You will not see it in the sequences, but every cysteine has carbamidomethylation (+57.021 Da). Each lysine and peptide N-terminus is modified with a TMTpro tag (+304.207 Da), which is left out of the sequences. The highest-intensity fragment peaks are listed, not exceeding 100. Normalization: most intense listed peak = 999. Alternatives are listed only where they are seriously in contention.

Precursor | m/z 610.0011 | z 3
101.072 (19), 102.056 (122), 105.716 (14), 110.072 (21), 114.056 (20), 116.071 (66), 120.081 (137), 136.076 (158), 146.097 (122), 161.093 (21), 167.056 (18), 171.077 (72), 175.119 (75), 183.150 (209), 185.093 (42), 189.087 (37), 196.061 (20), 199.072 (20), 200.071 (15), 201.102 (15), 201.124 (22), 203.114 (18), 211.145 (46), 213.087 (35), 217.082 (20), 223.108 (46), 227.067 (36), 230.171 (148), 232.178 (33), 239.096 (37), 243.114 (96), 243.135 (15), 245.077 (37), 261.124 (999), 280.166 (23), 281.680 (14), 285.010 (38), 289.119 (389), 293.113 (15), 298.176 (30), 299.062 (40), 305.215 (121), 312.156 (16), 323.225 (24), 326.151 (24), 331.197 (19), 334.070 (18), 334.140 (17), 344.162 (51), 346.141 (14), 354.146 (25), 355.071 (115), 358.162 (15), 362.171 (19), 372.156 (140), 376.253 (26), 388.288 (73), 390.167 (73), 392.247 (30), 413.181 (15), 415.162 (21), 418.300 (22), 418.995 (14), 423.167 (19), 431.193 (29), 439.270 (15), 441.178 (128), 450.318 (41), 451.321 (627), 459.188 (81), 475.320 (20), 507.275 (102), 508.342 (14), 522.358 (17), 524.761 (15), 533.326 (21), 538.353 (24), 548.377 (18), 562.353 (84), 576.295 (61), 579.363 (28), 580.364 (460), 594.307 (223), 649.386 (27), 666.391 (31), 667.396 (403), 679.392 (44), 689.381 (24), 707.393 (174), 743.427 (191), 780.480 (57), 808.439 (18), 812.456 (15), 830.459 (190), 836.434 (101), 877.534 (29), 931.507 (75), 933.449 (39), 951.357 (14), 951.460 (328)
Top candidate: SDSLEDPISEK
Reliability: firm
Theoretical neutral mass: 1826.9759 Da
Precursor mass error: +3.1 ppm
Measured neutral mass: 1826.981 Da
Order taken from the database: none
Assigned peaks: 451.32: y1, 580.36: y2, 667.40: y3, 951.46: b6, 594.31: b3, 707.39: b4, 102.06: immonium E, 305.22: tag ion, 507.28: b2, 836.43: b5, 562.35: y2-H2O, 576.30: b3-H2O, 780.48: y4, 679.39: a4, 933.45: b6-H2O, 392.25: b1, 298.18: PIS internal, 877.53: y5, 649.39: y3-H2O, 689.38: b4-H2O, 280.17: PIS-H2O internal, 808.44: a5, 358.16: LED internal, 439.27: y5 2+, 281.68: y2-H2O 2+

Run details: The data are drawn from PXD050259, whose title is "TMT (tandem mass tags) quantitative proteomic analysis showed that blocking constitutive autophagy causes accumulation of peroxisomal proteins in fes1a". The sample derives from Arabidopsis thaliana. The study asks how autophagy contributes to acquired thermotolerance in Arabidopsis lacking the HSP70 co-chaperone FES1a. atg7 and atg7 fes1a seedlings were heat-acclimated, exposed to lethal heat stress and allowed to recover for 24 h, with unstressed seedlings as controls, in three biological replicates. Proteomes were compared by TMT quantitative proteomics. Conditions of this sample: material: seedlings; medium: MS solid medium. Digestion: trypsin. How were the spectra acquired? On Q Exactive HF, using HCD.